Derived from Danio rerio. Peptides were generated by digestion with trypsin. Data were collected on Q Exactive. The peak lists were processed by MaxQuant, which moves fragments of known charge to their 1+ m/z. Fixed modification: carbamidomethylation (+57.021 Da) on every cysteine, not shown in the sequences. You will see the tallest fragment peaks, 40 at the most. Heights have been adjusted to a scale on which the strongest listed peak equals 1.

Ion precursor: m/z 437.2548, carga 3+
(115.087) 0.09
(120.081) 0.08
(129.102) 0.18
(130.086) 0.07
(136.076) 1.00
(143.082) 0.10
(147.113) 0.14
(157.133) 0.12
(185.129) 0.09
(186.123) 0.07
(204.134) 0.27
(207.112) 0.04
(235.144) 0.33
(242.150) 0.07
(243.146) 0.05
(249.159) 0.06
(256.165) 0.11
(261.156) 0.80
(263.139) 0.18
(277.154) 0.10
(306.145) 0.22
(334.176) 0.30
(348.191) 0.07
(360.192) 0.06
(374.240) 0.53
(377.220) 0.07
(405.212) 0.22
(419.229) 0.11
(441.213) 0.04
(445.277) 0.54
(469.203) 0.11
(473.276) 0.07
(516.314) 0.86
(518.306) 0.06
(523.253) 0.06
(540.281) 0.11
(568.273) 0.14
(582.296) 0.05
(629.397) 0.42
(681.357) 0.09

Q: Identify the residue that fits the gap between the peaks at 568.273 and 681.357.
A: They sit 113.084 apart, and that matches leucine or isoleucine (L/I) (residue mass 113.084).

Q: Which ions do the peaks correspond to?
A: 147.113 [y1], 204.134 [y2], 261.156 [y3], 374.240 [y4], 445.277 [y5], 516.314 [y6], 629.397 [y7], 263.139 [b2], 334.176 [b3], 405.212 [b4], 568.273 [b5], 681.357 [b6], 129.102 [y1-H2O], 130.086 [y1-NH3], 186.123 [y2-H2O], 243.146 [y3-H2O], 235.144 [a2], 377.220 [a4], 540.281 [a5], 115.087 [int. AA-CO], 143.082 [int. AA], 157.133 [int. LA-CO], 185.129 [int. LA], 242.150 [int. VAA], 249.159 [int. YL-CO], 256.165 [int. LAA], 277.154 [int. YL], 306.145 [int. AAY], 348.191 [int. AYL], 419.229 [int. AAYL], 136.076 [Imm-Y]

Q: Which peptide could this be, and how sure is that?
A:
#1 YVAAYLLAALGGK: firm

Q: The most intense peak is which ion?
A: The peak at m/z 136.076 is assigned to Imm-Y, which represents the immonium ion of tyrosine.

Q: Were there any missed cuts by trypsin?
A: No.